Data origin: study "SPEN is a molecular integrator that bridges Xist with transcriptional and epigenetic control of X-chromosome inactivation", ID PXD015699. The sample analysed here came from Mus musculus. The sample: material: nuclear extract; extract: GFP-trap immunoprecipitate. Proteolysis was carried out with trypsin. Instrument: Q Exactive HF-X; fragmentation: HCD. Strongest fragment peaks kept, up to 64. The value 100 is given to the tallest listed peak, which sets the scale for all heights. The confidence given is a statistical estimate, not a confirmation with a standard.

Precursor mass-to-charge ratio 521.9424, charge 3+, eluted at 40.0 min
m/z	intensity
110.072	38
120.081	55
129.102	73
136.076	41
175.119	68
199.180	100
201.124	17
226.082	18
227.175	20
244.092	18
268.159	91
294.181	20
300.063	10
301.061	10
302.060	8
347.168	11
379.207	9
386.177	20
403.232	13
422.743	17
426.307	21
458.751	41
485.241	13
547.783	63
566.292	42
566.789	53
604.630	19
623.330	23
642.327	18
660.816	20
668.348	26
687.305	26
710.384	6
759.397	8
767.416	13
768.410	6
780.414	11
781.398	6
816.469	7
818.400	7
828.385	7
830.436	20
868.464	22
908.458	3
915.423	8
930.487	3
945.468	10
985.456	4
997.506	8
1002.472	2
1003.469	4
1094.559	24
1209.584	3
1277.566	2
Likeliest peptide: LIQDPETVQHLDR
Match confidence: 99%
PTMs: none
Molecular formula: C67H110N20O23
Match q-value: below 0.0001
Protein match: Serine-protein kinase ATM (Atm, Q62388)
Residues: 33-45
Observed mass: 1562.805 Da
Ion assignments: 199.180 is a2+ | 175.119 is y1+ | 547.783 is y9++ | 110.072 is Imm-H | 668.348 is y5+ | 1094.559 is y9+ | 868.464 is y7+ | 660.816 is y11-NH3++ | 227.175 is b2+ | 767.416 is y6+ | 403.232 is y3+ | 379.207 is internal QHL | 997.506 is y8+ | 1209.584 is y10+